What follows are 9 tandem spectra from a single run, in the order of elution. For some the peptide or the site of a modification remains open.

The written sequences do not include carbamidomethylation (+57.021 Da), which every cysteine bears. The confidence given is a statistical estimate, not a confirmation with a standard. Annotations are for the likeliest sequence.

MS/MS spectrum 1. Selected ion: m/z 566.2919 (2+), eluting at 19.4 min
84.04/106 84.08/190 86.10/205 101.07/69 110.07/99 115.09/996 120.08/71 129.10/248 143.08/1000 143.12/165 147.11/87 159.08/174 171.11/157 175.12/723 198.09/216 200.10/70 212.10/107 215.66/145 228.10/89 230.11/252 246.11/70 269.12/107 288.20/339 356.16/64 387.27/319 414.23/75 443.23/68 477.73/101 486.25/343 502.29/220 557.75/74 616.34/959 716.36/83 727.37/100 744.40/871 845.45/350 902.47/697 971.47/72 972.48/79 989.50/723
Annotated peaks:
mz,ion
175.12,y1
288.20,y2
387.27,y3
502.29,y4
616.34,y5
744.40,y6
845.45,y7
902.47,y8
989.50,y9
143.08,b2
230.11,b3
727.37,y6-NH3
414.23,y7-H2O++
972.48,y9-NH3
486.25,y9-H2O++
212.10,b3-H2O
269.12,b4-H2O
115.09,a2
159.08,internal-AS
84.04,immonium Q-NH3
86.10,immonium L/I
101.07,immonium Q
Plausible peptides: {"AASGTQNN[Deamidated]VLR": "95%"}
Modifications: deamidation on N8; Precursor error: +1.1 ppm; Protein match: Complement component C7 (C7, P10643); Observed mass: 1130.569 Da

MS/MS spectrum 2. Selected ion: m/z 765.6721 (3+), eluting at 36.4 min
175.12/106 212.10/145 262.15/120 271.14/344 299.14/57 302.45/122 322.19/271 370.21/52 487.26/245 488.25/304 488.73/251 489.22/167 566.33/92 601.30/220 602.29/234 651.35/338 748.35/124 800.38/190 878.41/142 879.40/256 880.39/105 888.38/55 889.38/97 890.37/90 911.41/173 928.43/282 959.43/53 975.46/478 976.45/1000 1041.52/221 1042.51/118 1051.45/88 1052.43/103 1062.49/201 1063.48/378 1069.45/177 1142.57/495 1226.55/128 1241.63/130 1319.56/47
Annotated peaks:
mz,ion
175.12,y1
262.15,y2
488.25,y4
602.29,y5
879.40,y7
976.45,y8
488.73,y8++
1063.48,y9
1226.55,y10
1069.45,b9
1319.56,b11
959.43,y8-NH3
888.38,b8-H2O
889.38,b8-NH3
1051.45,b9-H2O
1052.43,b9-NH3
212.10,internal-PN
299.14,internal-SPN
Plausible peptides: {"FN[Deamidated]KNNEGTYYSPNYNPQ[Deamidated]SR": "25%", "FNKNN[Deamidated]EGTYYSPNYNPQ[Deamidated]SR": "15%", "FNKN[Deamidated]NEGTYYSPNYNPQ[Deamidated]SR": "15%", "FN[Deamidated]KNNEGTYYSPNYN[Deamidated]PQSR": "10%", "other": "35%"}
The peaks do not settle the modification site.
Observed mass: 2293.994 Da

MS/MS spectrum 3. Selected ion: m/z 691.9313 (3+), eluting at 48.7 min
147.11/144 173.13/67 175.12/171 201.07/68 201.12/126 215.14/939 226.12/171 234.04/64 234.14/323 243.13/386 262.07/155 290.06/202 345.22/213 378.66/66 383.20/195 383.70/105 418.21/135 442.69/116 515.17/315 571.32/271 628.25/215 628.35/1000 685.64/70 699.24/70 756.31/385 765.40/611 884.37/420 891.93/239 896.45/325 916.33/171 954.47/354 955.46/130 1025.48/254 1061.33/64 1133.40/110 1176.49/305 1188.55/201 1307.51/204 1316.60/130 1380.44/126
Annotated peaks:
mz,ion
147.11,y1
234.14,y2
916.33,y15++
243.13,b2
418.21,y3-H2O
215.14,a2
Plausible peptides: {"IEGDEEM[Oxidation]HCSDDGFW[Oxidation]SK": "35%", "other": "65%"}
Observed mass: 2072.772 Da

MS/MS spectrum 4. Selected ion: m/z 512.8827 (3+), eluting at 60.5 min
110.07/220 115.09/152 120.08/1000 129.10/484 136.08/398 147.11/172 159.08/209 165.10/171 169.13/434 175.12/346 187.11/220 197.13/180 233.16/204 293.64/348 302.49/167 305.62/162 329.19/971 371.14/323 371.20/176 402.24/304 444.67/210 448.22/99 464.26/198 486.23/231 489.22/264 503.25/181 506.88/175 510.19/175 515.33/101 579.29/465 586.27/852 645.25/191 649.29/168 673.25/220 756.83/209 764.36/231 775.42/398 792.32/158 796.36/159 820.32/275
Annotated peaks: none
Plausible peptides: unknown
Observed mass: 1535.626 Da

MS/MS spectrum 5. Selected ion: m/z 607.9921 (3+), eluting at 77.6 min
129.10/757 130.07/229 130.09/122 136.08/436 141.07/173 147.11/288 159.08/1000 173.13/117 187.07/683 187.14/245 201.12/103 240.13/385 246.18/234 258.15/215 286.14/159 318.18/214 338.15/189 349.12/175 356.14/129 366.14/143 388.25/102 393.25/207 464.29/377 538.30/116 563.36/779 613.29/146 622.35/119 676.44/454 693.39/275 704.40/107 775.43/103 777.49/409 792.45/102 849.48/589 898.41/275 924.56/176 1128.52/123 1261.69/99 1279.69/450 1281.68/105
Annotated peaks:
mz,ion
147.11,y1
246.18,y2
393.25,y3
464.29,y4
563.36,y5
676.44,y6
777.49,y7
924.56,y8
1279.69,y11
704.40,y12++
187.07,b2
286.14,b3
898.41,b8
129.10,y1-H2O
130.09,y1-NH3
1261.69,y11-H2O
1128.52,b10-H2O
159.08,a2
258.15,a3
318.18,internal-VAF
356.14,internal-PQ[Deamidated]E
Plausible peptides: {"DAVEKPQ[Deamidated]EFTIVAFVK": "95%"}
Modifications: deamidation on Q7; Precursor error: -0.8 ppm; Protein match: Apolipoprotein B-100 (APOB, P04114); Observed mass: 1820.954 Da

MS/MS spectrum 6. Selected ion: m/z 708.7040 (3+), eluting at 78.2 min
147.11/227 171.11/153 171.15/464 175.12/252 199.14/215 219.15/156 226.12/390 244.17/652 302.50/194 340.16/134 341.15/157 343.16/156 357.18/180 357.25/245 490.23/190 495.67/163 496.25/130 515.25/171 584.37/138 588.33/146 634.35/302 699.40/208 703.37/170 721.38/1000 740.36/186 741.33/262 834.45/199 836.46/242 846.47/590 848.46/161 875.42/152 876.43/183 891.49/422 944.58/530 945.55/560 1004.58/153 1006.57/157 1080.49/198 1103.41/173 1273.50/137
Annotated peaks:
mz,ion
147.11,y1
244.17,y2
357.25,y3
584.37,y5
699.40,y6
846.47,y7
199.14,b2
515.25,b5
740.36,b7
1080.49,b10
171.15,a2
341.15,internal-PQ[Deamidated]N
343.16,internal-Q[Deamidated]NV
490.23,internal-FDVQ
Plausible peptides: {"VVNN[Deamidated]SPQPQ[Deamidated]NVVFDVQIPK": "20%", "VVNN[Deamidated]SPQPQN[Deamidated]VVFDVQIPK": "15%", "VVN[Deamidated]NSPQPQ[Deamidated]NVVFDVQIPK": "15%", "VVN[Deamidated]NSPQPQN[Deamidated]VVFDVQIPK": "15%", "other": "35%"}
The peaks do not settle the modification site.
Observed mass: 2123.090 Da

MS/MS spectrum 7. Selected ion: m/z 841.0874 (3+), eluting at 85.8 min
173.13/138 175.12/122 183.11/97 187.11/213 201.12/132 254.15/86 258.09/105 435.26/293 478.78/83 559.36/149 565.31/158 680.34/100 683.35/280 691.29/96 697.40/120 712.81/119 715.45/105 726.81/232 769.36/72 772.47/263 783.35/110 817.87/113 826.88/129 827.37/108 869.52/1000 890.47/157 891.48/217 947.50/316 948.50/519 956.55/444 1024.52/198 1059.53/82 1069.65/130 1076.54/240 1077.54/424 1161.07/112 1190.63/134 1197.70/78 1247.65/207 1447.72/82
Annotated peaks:
mz,ion
175.12,y1
559.36,y5
715.45,y7
772.47,y8
869.52,y9
435.26,y9++
956.55,y10
478.78,y10++
1069.65,y11
1197.70,y13
1024.52,y21++
1161.07,y24++
201.12,b2
183.11,b2-H2O
254.15,b3-H2O
173.13,a2
Plausible peptides: {"VTASDPLDTLGSEGALSPGGVASLLR with a calcium ion in place of two protons (+37.947 Da); the site is not settled": "40%", "other": "60%"}
Observed mass: 2520.240 Da

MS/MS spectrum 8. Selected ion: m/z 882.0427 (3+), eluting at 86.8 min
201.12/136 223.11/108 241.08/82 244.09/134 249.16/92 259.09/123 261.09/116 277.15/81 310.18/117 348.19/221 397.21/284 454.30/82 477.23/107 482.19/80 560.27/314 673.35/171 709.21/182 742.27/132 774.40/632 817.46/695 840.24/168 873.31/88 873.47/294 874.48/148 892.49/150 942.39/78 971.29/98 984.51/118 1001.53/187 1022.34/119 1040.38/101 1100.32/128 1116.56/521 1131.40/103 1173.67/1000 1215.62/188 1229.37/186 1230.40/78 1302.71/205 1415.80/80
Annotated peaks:
mz,ion
310.18,y2
397.21,y3
560.27,y4
673.35,y5
774.40,y6
873.47,y7
1001.53,y8
1116.56,y9
1215.62,y10
201.12,b2
984.51,y8-NH3
942.39,b9-H3PO4
241.08,internal-EE-H2O
244.09,internal-DQ
249.16,internal-LY-CO
259.09,internal-EE
261.09,internal-EM
277.15,internal-LY
709.21,internal-PGES[Phospho]EE
Plausible peptides: {"SLPGES[Phospho]EEMMEEVDQVTLYSYK": "85%", "other": "15%"}
Modifications: phosphorylation on S6; Precursor error: +2.0 ppm; Protein match: Inter-alpha-trypsin inhibitor heavy chain H2 (ITIH2, P19823); Observed mass: 2643.106 Da

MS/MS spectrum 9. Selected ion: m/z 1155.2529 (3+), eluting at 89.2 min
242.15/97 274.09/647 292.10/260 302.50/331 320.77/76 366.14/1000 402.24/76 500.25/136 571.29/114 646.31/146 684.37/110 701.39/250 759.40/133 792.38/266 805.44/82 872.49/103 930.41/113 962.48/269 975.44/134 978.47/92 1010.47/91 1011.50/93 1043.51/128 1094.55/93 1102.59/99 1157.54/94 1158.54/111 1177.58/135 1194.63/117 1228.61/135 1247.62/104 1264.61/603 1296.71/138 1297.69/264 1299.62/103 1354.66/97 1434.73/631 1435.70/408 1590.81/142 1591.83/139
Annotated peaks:
mz,ion
792.38,y7
962.48,y9
1177.58,y11
1264.61,y12
1590.81,y16
242.15,b2
701.39,b6
500.25,b4-NH3
571.29,b5-NH3
684.37,b6-NH3
Plausible peptides: {"QLQFALPDSLTTWEIQ[Deamidated]GVGISNTGICVADTVK at M+1": "70%", "QLQ[Deamidated]FALPDSLTTWEIQGVGISNTGICVADTVK at M+1": "20%"}
Protein match: Complement C5 (C5, P01031); Observed mass: 3462.737 Da (M+1 peak)

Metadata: The sample analysed here came from Homo sapiens. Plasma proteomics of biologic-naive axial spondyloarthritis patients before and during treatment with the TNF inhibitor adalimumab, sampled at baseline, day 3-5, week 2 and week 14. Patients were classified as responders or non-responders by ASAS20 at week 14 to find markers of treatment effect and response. Sample conditions: material: depleted plasma; time: baseline; treatment: none (pre-treatment); clinical group: axial spondyloarthritis, non-responder. Enzymatic digestion was performed using trypsin. Analysis was carried out on Q Exactive HF.